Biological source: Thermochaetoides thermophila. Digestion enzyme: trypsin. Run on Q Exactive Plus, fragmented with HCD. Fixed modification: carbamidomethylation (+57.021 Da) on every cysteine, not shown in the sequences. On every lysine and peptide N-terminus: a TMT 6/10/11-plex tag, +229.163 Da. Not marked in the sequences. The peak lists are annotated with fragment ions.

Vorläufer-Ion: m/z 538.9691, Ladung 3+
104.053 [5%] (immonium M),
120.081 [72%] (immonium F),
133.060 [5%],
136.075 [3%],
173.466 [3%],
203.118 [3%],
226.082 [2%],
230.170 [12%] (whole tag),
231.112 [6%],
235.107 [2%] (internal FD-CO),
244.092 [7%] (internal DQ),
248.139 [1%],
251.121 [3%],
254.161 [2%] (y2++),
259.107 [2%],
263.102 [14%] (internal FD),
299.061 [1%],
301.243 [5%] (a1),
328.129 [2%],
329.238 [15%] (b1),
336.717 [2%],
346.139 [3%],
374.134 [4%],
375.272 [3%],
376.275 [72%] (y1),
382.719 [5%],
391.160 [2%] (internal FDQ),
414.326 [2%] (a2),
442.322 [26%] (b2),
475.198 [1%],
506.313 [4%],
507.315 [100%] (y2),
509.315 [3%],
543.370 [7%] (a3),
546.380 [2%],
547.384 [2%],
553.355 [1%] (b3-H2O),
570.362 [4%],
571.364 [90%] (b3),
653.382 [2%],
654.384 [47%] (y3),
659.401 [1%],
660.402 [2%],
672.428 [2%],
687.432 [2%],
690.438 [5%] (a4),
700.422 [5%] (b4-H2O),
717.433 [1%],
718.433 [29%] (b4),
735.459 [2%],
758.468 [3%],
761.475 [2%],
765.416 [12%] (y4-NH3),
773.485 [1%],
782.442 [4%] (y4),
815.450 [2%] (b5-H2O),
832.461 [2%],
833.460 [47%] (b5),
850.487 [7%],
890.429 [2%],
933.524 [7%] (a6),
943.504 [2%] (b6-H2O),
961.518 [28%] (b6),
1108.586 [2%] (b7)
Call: VLEFDQFMK (high, 99%)
PTMs: only the fixed ones | Monoisotopic mass: 1613.8893 Da | Mass error: -2.4 ppm | Bond coverage: 8 of 8 | Protein's organism: Chaetomium thermophilum | Stretches of unproven order: none